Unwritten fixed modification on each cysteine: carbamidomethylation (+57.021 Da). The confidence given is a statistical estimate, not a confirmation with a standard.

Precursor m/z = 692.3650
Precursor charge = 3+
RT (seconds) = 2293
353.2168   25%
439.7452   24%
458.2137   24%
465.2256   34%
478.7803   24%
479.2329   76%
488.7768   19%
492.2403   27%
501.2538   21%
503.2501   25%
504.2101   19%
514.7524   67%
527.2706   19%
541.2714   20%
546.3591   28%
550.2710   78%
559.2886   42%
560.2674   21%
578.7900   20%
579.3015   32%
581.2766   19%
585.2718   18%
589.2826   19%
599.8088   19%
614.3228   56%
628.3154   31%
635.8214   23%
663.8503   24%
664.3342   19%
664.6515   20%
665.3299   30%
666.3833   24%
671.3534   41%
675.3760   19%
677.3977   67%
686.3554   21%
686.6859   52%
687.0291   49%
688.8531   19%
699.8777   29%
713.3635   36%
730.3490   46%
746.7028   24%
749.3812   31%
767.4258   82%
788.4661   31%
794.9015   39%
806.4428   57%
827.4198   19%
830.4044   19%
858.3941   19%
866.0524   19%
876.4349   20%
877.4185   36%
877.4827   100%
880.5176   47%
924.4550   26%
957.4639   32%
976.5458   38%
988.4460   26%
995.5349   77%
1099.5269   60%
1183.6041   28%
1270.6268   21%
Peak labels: -
Candidate peptides: no peptide assigned
Some peaks fit a peptide that may have been co-isolated: ISGMDITFVTTAK, 2+, precursor 692.36. Ions: b5 at 504.21, y6 at 666.38, y7 at 767.43, y8 at 880.52, y9 at 995.53, y11 at 1183.60, y12 at 1270.63

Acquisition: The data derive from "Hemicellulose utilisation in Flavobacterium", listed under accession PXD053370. Species: Flavobacterium sp. F52. Sample details: strain: DSM2064 (UW101); material: whole cells; medium: minimal A medium with xyloglucan. Digestion protease: trypsin. Acquisition was done on Orbitrap Fusion.